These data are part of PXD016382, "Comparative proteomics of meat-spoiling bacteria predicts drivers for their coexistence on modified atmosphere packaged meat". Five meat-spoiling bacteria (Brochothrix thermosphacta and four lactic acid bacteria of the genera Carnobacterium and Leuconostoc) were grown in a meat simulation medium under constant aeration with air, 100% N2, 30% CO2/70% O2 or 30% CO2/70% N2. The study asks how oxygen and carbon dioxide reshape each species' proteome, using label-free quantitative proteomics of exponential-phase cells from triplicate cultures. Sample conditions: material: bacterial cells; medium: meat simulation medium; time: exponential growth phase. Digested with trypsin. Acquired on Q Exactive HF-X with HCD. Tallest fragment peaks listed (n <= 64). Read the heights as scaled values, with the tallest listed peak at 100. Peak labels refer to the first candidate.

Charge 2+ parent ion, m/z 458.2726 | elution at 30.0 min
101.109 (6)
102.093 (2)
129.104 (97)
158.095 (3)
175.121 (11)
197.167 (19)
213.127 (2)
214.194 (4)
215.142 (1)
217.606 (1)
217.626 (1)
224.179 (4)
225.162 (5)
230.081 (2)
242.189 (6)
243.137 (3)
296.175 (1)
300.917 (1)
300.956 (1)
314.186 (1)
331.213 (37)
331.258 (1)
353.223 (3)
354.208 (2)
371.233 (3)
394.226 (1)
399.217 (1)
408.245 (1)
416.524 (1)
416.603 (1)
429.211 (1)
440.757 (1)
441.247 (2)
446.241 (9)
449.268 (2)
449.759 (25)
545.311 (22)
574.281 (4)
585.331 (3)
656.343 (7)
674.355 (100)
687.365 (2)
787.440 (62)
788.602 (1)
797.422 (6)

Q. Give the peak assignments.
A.
| m/z | ion |
|---|---|
| 175.121 | y(1) +R |
| 331.213 | y(3) +GV |
| 446.241 | y(4) +D |
| 545.311 | y(5) +V |
| 674.355 | y(6) +E |
| 787.440 | y(7) +I |
| 394.226 | y(7)^2+ |
| 242.189 | b(2) +KI |
| 371.233 | b(3) +E |
| 585.331 | b(5) +VD |
| 158.095 | y(1)-17 |
| 314.186 | y(3)-17 |
| 429.211 | y(4)-17 |
| 656.343 | y(6)-18 |
| 224.179 | b(2)-18 |
| 225.162 | b(2)-17 |
| 353.223 | b(3)-18 |
| 354.208 | b(3)-17 |
| 101.109 | a(1) |
| 214.194 | a(2) |
| 449.268 | p-18^2+ |
| 449.759 | p-17^2+ |
| 215.142 | int(IE-28) |
| 243.137 | int(IE) |

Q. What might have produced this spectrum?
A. KIEVDGVR [very strong, 99%]

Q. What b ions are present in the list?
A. b2, b3 and b5.